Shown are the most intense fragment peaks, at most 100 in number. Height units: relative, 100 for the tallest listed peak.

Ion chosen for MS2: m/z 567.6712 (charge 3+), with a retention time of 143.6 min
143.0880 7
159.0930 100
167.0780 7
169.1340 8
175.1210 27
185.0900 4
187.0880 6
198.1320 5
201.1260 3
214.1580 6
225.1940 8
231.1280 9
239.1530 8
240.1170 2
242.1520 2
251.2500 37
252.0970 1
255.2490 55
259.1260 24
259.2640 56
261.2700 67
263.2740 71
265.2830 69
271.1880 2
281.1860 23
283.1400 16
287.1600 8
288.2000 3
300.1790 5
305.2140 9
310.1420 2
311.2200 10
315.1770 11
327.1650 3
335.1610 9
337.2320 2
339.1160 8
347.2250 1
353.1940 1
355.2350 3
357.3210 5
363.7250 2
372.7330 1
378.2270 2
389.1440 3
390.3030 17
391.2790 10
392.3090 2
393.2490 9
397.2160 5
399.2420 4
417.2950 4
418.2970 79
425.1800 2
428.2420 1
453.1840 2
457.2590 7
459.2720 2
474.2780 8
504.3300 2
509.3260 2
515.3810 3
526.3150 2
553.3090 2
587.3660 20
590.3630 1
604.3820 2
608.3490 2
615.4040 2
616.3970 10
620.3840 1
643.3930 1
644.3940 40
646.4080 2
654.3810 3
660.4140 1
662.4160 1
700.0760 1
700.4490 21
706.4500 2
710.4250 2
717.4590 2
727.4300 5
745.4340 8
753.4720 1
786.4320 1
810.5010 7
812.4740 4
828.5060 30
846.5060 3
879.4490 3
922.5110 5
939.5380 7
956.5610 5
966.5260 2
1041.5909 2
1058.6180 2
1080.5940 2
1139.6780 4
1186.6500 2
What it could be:
* (tmtpro)-LPETQQLLWLR, probability 0.99
Modified residues: a TMTpro tag on the N-terminus; Precursor mass error: -1.7 ppm; Explained intensity: 37%; Bond coverage: 10 of 10; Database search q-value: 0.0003; Stretches of unproven order: none
Annotation:
immonium W: 159.0930
y1: 175.1210
y2: 288.2000
tag ion: 305.2140
internal QLL: 355.2350
a1: 390.3030
b1: 418.2970
y3-17: 457.2590
y3: 474.2780
y4: 587.3660
a3: 616.3970
b3: 644.3940
y5: 700.4490
b4-18: 727.4300
b4: 745.4340
y6: 828.5060
y7-17: 939.5380
y7: 956.5610
y9: 1186.6500

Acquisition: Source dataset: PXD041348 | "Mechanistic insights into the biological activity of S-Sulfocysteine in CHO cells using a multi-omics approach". Sampled organism(s): Cricetulus griseus. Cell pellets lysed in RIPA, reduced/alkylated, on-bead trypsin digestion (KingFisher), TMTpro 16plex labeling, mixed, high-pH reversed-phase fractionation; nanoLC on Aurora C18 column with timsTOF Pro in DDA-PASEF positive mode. Experimental condition: run type: fraction series; strain: CHO-K1 GS; material: cells; extract: tryptic peptides, high pH reversed-phase fraction; fraction: fraction 4. Protein cleavage by trypsin. Data acquired on timsTOF Pro.